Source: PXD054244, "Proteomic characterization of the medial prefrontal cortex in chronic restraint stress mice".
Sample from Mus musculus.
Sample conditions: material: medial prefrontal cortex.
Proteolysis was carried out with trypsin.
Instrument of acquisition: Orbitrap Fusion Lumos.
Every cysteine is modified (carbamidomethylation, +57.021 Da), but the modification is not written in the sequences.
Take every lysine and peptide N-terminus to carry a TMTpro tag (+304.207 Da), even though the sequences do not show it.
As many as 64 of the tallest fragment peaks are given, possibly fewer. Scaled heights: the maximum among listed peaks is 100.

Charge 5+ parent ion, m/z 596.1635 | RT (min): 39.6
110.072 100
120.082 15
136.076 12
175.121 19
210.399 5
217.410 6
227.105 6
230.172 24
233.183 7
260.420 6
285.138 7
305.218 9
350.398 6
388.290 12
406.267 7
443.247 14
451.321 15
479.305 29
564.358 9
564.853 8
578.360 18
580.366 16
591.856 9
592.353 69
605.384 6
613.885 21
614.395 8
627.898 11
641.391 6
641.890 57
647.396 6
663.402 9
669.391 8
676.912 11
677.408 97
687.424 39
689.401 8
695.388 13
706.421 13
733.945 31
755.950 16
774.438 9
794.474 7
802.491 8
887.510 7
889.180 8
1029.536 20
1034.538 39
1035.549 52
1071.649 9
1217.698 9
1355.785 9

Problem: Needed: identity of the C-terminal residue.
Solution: Lysine, written K.

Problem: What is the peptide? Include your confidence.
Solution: KGYPEVALHFVKDEK, probability 99%

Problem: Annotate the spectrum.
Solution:
* 110.07 = Imm-H
* 120.08 = Imm-F
* 136.08 = Imm-Y
* 227.11 = internal PE
* 285.14 = internal HF
* 305.22 = cleaved tag
* 451.32 = y1
* 479.31 = b3^2
* 564.36 = y4^2
* 580.37 = y2
* 592.35 = b5^2
* 613.89 = y5^2
* 641.89 = b6^2
* 677.41 = b7^2
* 687.42 = y6^2
* 695.39 = y3
* 733.95 = b8^2
* 755.95 = y7^2
* 794.47 = internal FVKD

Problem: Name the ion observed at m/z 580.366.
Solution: m/z 580.366 = y2; the last 2 residues (EK), charge 1+.

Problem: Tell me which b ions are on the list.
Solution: b3, b5, b6, b7 and b8.

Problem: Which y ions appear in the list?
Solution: y1, y2, y3, y4, y5, y6 and y7.

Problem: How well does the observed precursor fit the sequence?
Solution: Taking 596.1591 as the calculated m/z, the error equals +7.4 ppm.